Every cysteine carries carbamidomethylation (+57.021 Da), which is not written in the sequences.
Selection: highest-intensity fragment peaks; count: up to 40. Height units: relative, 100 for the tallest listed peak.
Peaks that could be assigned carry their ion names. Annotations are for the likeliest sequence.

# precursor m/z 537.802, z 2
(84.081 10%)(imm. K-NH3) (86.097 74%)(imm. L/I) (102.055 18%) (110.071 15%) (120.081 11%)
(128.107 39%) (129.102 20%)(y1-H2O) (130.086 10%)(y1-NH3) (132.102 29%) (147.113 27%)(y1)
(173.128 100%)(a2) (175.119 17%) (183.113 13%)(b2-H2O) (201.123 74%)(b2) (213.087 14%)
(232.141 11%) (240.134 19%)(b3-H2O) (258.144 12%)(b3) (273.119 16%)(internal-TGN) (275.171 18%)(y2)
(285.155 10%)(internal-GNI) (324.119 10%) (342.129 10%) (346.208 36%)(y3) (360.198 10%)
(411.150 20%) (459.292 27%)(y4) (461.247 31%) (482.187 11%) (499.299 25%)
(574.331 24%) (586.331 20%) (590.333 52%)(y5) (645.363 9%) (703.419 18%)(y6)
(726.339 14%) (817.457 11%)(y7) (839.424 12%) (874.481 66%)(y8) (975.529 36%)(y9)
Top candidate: VTGNIMLAQK, probability 0.99
Mods: none
Chemical formula: C46H83N13O14S
Monoisotopic mass: 1073.5903 Da
Matched intensity: 65%
Protein match: Peroxisomal multifunctional enzyme type 2 (PSYICH_LOCUS8535, A0A9P0GF57)
Protein's organism: Psylliodes chrysocephalus
Neutral mass: 1073.589 Da

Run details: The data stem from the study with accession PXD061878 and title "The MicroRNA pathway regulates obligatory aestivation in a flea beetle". In terms of species, the sample is from Psylliodes chrysocephalus. Sample conditions: material: whole body, adult females (pool of 4). enzyme=trypsin. Measured on Q Exactive (HCD).